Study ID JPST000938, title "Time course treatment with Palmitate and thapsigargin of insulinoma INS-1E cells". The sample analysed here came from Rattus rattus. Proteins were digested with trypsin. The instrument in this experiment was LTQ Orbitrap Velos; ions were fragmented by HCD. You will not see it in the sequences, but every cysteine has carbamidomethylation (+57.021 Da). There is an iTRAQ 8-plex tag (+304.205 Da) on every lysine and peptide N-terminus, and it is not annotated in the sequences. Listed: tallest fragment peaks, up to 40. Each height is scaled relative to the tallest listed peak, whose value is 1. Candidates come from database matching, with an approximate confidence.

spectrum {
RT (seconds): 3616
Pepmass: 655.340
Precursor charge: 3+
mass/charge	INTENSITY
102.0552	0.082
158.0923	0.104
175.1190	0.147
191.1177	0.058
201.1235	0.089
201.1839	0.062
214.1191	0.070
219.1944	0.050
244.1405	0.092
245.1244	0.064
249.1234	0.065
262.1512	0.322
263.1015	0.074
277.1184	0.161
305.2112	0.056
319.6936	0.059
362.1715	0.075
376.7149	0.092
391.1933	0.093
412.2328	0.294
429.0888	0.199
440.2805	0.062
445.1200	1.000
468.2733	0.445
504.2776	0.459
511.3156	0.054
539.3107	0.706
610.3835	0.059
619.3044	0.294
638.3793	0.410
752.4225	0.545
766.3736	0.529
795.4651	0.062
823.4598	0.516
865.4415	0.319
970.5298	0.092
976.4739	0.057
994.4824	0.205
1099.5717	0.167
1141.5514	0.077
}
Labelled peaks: 102.0552 (immonium E) | 158.0923 (y1-NH3) | 175.1190 (y1) | 214.1191 (int. VN) | 244.1405 (y2-H2O) | 245.1244 (y2-NH3) | 249.1234 (int. FE-CO) | 262.1512 (y2) | 263.1015 (int. FD) | 277.1184 (int. FE) | 305.2112 (whole tag) | 362.1715 (int. VFD) | 391.1933 (y3) | 440.2805 (a1) | 468.2733 (b1) | 504.2776 (y4) | 511.3156 (a2) | 539.3107 (b2) | 610.3835 (a3) | 619.3044 (y5) | 638.3793 (b3) | 752.4225 (b4) | 766.3736 (y6) | 795.4651 (a5) | 823.4598 (b5) | 865.4415 (y7) | 970.5298 (b6) | 976.4739 (y8-H2O) | 994.4824 (y8) | 1099.5717 (b7) | 1141.5514 (y9)
Candidate: YAVNAFEVFDIESR
Assignment confidence: high
Monoisotopic mass: 1962.9994 Da | Matched intensity: 77% | Backbone bonds with an ion: 13 of 13 | Source protein: Kelch domain containing 8A (Klhdc8a, F2Z3R0) | Protein positions: 187-200 | Order not shown by the fragments: none